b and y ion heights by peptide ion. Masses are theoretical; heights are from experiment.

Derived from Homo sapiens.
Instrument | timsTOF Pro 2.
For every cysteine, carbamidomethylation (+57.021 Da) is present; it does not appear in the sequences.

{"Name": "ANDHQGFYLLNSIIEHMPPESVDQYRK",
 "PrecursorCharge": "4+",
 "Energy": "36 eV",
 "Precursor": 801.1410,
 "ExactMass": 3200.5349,
 "msms": {"637.302": [100, "b11^2"],"355.185": [78, "y5^2"],"933.385": [61, "b8"],"561.283": [58, "y9^2"],"992.473": [56, "b17^2"],"609.809": [54, "y10^2"],"743.859": [49, "y12^2"],"709.363": [49, "y5"],"438.173": [47, "b4"],"594.336": [42, "y4"],"1218.611": [38, "y10"],"523.738": [37, "b9^2"],"808.380": [37, "y13^2"],"864.922": [36, "y14^2"],"926.952": [35, "b16^2"],"1197.563": [35, "b21^2"],"895.463": [33, "y7"],"737.360": [31, "b13^2"],"448.235": [29, "y7^2"],"770.322": [29, "b7"],"808.431": [28, "y6"],"921.464": [28, "y15^2"],"623.253": [24, "b6"],"466.277": [22, "y3"],"566.232": [18, "b5"],"1273.596": [15, "b11"],"1046.469": [14, "b9"],"675.330": [13, "y11^2"]}}

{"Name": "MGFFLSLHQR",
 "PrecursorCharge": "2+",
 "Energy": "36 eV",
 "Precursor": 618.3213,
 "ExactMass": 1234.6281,
 "msms": {"553.320": [100, "y4"],"900.505": [67, "y7"],"753.437": [49, "y6"],"440.236": [46, "y3"],"303.178": [46, "y2"],"1104.595": [44, "y9"],"483.206": [39, "b4"],"596.290": [38, "b5"],"683.322": [26, "b6"],"640.353": [25, "y5"],"1047.573": [8, "y8"]}}

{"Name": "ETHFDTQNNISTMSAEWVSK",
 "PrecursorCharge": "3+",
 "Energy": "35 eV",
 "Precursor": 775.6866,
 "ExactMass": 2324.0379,
 "msms": {"544.226": [100, "b9^2"],"333.213": [57, "y3"],"487.204": [51, "b8^2"],"234.145": [45, "y2"],"600.768": [39, "b10^2"],"973.401": [39, "b8"],"630.252": [35, "b5"],"519.750": [34, "y9^2"],"519.293": [31, "y4"],"719.372": [31, "y6"],"731.299": [30, "b6"],"937.445": [29, "y8"],"1125.525": [29, "y10"],"1038.492": [22, "y9"],"996.923": [21, "b17^2"],"1087.444": [15, "b9"],"469.226": [14, "y8^2"],"648.335": [14, "y5"],"806.404": [11, "y7"],"859.358": [11, "b7"],"1238.609": [11, "y11"],"1200.528": [7, "b10"]}}

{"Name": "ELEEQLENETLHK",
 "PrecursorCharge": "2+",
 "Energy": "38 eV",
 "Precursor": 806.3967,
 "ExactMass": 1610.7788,
 "msms": {"741.389": [100, "y6"],"871.404": [98, "b7"],"243.134": [90, "b2"],"498.303": [72, "y4"],"1369.659": [67, "y11"],"870.432": [63, "y7"],"742.362": [57, "b6"],"1111.574": [54, "y9"],"627.346": [48, "y5"],"501.219": [25, "b4"],"1240.617": [25, "y10"],"983.516": [21, "y8"],"1114.490": [21, "b9"]}}

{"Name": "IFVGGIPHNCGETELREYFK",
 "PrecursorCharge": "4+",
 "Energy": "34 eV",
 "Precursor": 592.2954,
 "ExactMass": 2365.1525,
 "msms": {"261.160": [100, "b2"],"773.354": [88, "y12^2"],"641.306": [83, "b12^2"],"1003.973": [73, "y17^2"],"586.287": [69, "y4"],"890.410": [68, "y14^2"],"975.462": [49, "y16^2"],"984.515": [49, "y7"],"1085.563": [42, "y8"],"1271.627": [29, "y10"],"855.472": [26, "y6"],"1431.657": [12, "y11"]}}

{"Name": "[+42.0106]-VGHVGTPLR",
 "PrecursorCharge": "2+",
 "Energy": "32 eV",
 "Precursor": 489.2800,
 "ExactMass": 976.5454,
 "msms": {"385.256": [100, "y3"],"642.393": [58, "y6"],"803.441": [44, "b8"],"779.452": [41, "y7"],"336.167": [34, "b3"],"593.304": [18, "b6"]}}

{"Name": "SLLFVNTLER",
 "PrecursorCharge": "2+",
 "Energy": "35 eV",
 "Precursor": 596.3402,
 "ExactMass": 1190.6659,
 "msms": {"632.336": [100, "y5"],"314.207": [87, "b3"],"731.405": [75, "y6"],"417.246": [65, "y3"],"878.473": [49, "y7"],"518.293": [40, "y4"],"991.557": [26, "y8"]}}

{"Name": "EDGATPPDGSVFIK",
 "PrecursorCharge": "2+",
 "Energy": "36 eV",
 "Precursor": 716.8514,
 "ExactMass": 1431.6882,
 "msms": {"959.520": [100, "y9"],"302.098": [98, "b3"],"474.183": [69, "b5"],"373.135": [62, "b4"],"1188.626": [53, "y12"],"862.467": [41, "y8"],"1060.567": [18, "y10"]}}

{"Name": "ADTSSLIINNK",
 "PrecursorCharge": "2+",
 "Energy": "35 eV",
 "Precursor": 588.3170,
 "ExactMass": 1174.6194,
 "msms": {"261.156": [100, "y2"],"601.367": [80, "y5"],"375.199": [64, "y3"],"714.451": [60, "y6"],"488.283": [33, "y4"]}}

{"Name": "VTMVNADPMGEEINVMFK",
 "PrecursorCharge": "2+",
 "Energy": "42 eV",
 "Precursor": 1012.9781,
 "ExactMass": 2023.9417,
 "msms": {"431.232": [100, "b4"],"638.333": [66, "y5"],"616.312": [64, "b6"],"332.164": [60, "b3"],"731.339": [56, "b7"],"425.222": [55, "y3"],"524.290": [53, "y4"],"751.417": [52, "y6"],"1066.524": [52, "y9"],"959.432": [51, "b9"],"1387.623": [46, "b13"],"545.275": [39, "b5"],"1409.644": [35, "y12"],"1594.724": [29, "y14"],"1145.497": [25, "b11"],"1294.617": [19, "y11"]}}